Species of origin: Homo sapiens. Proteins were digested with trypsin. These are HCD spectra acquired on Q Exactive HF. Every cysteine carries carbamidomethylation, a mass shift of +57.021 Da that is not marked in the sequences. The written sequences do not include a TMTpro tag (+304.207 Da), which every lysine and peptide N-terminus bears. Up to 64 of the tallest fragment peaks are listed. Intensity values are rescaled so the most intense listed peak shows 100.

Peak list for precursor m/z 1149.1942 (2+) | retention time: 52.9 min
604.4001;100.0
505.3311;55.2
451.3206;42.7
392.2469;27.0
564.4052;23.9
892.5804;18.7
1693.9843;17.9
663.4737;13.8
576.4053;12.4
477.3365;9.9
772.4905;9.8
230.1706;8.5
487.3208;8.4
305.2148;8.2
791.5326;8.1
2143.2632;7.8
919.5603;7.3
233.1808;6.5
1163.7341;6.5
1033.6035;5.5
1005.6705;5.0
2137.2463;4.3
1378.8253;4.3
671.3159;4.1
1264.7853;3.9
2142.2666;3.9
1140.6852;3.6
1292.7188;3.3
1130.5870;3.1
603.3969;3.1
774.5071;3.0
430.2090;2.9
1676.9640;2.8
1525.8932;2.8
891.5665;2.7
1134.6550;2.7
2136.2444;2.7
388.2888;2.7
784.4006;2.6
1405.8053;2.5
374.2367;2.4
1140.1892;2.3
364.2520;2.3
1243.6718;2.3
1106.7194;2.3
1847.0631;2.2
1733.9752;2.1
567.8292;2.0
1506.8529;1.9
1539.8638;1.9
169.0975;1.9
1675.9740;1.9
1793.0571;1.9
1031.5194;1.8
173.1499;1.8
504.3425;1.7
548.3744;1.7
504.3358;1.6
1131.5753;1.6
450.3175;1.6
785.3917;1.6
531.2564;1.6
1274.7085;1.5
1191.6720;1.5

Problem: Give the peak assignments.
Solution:
m/z 451.3206: y_1
m/z 564.4052: y_2
m/z 663.4737: y_3
m/z 791.5326: y_4
m/z 892.5804: y_5
m/z 1005.6705: y_6
m/z 1106.7194: y_7
m/z 1163.7341: y_8
m/z 1264.7853: y_9
m/z 1378.8253: y_10
m/z 1525.8932: y_11
m/z 1693.9843: y_13
m/z 1793.0571: y_14
m/z 392.2469: b_1
m/z 505.3311: b_2
m/z 604.4001: b_3
m/z 772.4905: b_5
m/z 919.5603: b_6
m/z 1033.6035: b_7
m/z 1134.6550: b_8
m/z 1191.6720: b_9
m/z 1292.7188: b_10
m/z 1405.8053: b_11
m/z 1506.8529: b_12
m/z 1733.9752: b_14
m/z 1847.0631: b_15
m/z 774.5071: y_4-17
m/z 1675.9740: y_13-18
m/z 1676.9640: y_13-17
m/z 487.3208: b_2-18
m/z 1274.7085: b_10-18
m/z 364.2520: a_1
m/z 477.3365: a_2
m/z 576.4053: a_3
m/z 891.5665: a_6
m/z 1140.1892: prec-18^2+
m/z 1140.6852: prec-17^2+
m/z 169.0975: internal-PA
m/z 430.2090: internal-PAFN
m/z 531.2564: internal-PAFNT
m/z 305.2148: tag ion

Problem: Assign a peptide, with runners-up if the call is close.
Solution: SIVPAFNTGTITQVIK
Assignment confidence: almost certain, 99%
Lower-ranked matches: none